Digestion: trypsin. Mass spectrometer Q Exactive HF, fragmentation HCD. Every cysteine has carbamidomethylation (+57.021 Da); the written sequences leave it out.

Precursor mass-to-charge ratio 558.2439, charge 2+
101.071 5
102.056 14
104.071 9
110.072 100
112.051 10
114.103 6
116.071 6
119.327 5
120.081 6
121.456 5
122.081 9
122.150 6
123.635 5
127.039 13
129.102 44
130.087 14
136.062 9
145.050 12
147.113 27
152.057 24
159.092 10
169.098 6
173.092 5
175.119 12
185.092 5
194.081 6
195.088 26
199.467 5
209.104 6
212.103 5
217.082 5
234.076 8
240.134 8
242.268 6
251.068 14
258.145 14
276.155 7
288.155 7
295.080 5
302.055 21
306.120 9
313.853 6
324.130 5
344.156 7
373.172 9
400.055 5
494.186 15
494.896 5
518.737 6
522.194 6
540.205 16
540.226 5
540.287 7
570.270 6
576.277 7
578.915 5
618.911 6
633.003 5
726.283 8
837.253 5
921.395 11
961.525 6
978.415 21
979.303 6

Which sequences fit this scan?
1. HGQ(deam)SEWNEK (0.99)

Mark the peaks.
147.113 is y1 | 276.155 is y2 | 576.277 is y4 | 921.395 is y7 | 978.415 is y8 | 195.088 is b2 | 324.130 is b3 | 540.205 is b5 | 726.283 is b6 | 129.102 is y1-H2O | 130.087 is y1-NH3 | 258.145 is y2-H2O | 373.172 is y3-NH3 | 344.156 is y5-H2O(2+) | 306.120 is b3-H2O | 522.194 is b5-H2O | 217.082 is internal Q(deam)S | 102.056 is immonium E | 110.072 is immonium H | 159.092 is immonium W

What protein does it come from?
Phosphoglycerate mutase 1 (GPM1, P00950, Saccharomyces cerevisiae), residues 9 to 17.

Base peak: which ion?
The identity of the m/z 110.072 peak is immonium H: the immonium ion of histidine.

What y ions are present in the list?
y1, y2, y4, y7 and y8.

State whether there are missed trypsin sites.
Zero missed sites.